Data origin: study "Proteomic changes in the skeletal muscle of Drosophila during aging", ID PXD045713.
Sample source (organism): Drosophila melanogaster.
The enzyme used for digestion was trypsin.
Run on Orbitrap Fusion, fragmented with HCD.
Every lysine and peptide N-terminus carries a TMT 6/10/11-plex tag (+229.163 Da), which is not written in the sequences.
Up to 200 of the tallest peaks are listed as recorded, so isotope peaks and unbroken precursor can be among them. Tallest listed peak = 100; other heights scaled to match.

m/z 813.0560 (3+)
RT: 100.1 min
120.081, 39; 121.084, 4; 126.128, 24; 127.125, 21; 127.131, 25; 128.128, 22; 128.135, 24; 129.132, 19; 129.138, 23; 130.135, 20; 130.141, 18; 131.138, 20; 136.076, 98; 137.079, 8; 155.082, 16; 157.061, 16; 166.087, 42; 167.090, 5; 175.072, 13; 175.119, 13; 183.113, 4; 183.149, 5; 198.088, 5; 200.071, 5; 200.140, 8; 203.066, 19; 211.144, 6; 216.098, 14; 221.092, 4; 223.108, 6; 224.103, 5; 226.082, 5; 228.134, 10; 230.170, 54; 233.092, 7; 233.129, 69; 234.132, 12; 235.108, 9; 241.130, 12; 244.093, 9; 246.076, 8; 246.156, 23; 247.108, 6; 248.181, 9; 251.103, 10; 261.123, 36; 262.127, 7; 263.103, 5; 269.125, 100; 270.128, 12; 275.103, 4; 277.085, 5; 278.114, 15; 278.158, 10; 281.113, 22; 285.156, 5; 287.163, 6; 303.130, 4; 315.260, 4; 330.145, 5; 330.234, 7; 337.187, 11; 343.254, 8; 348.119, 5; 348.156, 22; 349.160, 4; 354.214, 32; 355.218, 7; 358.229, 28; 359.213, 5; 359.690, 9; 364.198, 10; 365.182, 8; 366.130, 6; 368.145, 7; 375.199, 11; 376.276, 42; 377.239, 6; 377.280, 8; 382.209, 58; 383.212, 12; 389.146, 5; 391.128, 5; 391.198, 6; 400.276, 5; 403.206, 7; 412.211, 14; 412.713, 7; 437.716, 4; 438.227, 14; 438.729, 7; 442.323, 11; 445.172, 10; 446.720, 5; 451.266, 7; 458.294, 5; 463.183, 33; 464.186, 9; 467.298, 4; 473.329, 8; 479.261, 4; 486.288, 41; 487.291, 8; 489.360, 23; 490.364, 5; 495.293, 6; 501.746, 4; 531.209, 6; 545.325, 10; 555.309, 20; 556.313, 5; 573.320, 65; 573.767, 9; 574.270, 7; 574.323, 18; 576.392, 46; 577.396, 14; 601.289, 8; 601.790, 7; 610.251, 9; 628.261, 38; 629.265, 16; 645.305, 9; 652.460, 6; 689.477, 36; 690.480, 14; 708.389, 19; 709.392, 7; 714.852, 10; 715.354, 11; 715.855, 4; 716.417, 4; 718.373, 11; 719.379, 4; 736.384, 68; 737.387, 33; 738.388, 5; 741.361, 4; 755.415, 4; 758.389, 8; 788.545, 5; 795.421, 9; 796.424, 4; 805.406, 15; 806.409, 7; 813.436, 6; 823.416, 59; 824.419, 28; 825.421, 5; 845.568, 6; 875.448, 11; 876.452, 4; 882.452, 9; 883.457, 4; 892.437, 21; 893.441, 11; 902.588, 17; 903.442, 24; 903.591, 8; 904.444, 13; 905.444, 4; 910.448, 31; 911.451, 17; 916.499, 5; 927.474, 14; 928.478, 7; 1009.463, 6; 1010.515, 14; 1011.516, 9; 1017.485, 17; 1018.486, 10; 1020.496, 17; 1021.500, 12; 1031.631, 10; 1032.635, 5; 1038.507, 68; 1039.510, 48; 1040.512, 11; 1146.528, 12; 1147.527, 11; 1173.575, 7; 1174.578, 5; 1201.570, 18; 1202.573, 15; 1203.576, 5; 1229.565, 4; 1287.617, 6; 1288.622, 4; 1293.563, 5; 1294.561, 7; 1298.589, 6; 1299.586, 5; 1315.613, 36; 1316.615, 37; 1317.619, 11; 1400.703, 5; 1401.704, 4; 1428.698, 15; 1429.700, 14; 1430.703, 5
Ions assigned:
ion	m/z
y1 +F	166.087
y2 +D	281.113
y3 +S	368.145
y4 +Y	531.209
y5 +P	628.261
y9	1009.463
b1 +Q	358.229
b2 +Q	486.288
b3 +S	573.320
b4 +Y	736.384
b5 +S	823.416
b6 +S	910.448
b7 +Q	1038.507
b8 +Y	1201.570
b9 +N	1315.613
b10 +L	1428.698
y2-H2O	263.103
y5-H2O	610.251
b3-H2O	555.309
b4-H2O	718.373
b5-H2O	805.406
b6-H2O	892.437
b7-H2O	1020.496
b9-NH3	1298.589
a1	330.234
a2	458.294
a3	545.325
a4	708.389
a5	795.421
a6	882.452
a7	1010.515
a8	1173.575
a9	1287.617
a10	1400.703
internal PGN	269.125
internal GNL	285.156
internal SSQ	303.130
internal PYS-H2O	330.145
internal YSD-H2O	348.119
internal PYS	348.156
internal YSD	366.130
internal NLPG	382.209
internal YNL	391.198
internal PYSD	463.183
internal PGNLP	479.261
imm. F	120.081
imm. Y	136.076
intact tag	230.170
reporter	126.128
reporter	127.125
reporter	127.131
reporter	128.128
reporter	128.135
reporter	129.132
reporter	129.138
reporter	130.135
reporter	130.141
reporter	131.138
imm. F iso1	121.084
imm. Y iso1	137.079
y1 iso1	167.090
internal PGN iso1	270.128
internal PYS iso1	349.160
internal NLPG iso1	383.212
internal PYSD iso1	464.186
b2 iso1	487.291
b3-H2O iso1	556.313
b3 iso1	574.323
y5 iso1	629.265
a4 iso1	709.392
b4-H2O iso1	719.379
b4 iso1	737.387
b4 iso2	738.388
a5 iso1	796.424
b5-H2O iso1	806.409
b5 iso1	824.419
b5 iso2	825.421
a6 iso1	883.457
b6-H2O iso1	893.441
b6 iso1	911.451
a7 iso1	1011.516
b7-H2O iso1	1021.500
b7 iso1	1039.510
b7 iso2	1040.512
a8 iso1	1174.578
b8 iso1	1202.573
b8 iso2	1203.576
a9 iso1	1288.622
b9-NH3 iso1	1299.586
b9 iso1	1316.615
b9 iso2	1317.619
a10 iso1	1401.704
b10 iso1	1429.700
b10 iso2	1430.703
Ranked matches:
#1 QQSYSSQYNLPGNLPYSDF (99%)
Mods: only the fixed ones; Calculated monoisotopic mass: 2436.1437 Da; Matched intensity: 62%; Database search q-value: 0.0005; Observed mass: 2436.146 Da; Stretches of unproven order: P11-L14